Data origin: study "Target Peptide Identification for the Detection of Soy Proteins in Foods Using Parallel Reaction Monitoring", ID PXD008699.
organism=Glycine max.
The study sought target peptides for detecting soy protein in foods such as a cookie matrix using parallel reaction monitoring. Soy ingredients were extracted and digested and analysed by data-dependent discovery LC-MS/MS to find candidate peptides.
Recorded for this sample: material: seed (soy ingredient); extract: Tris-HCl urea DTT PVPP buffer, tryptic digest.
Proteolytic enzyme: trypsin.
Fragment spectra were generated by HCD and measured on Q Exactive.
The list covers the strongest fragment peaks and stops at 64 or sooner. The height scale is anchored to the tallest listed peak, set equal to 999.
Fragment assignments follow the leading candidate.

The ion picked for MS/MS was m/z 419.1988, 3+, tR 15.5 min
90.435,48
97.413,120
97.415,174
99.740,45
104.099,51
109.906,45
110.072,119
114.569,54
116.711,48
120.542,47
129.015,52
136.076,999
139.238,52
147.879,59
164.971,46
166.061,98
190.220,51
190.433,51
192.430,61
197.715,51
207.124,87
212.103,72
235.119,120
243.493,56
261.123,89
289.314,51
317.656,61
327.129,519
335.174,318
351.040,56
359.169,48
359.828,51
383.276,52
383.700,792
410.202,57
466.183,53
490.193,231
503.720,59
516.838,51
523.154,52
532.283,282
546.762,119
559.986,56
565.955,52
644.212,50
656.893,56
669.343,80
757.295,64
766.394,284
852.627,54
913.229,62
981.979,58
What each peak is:
ion	m/z
y4	532.283
y5 +H	669.343
y5²⁺	335.174
y6 +P	766.394
y6²⁺	383.700
y9²⁺ +PND	546.762
b2 +YP	261.123
b4 +ND	490.193
int PH-CO	207.124
int PN	212.103
int PH	235.119
int PND	327.129
imm. H	110.072
imm. Y	136.076
Ranking:
  YPNDPHQQTR 0.99
PTMs: none
Monoisotopic mass: 1254.5741 Da
Precursor mass error: +0.3 ppm
Cleavages seen: 5 of 9
From protein: Oleosin (LOC100306353, C6SZ13)
Residues: 16-25
Taxon: Glycine max
Order not shown by the fragments: N3-D4, Q7-R10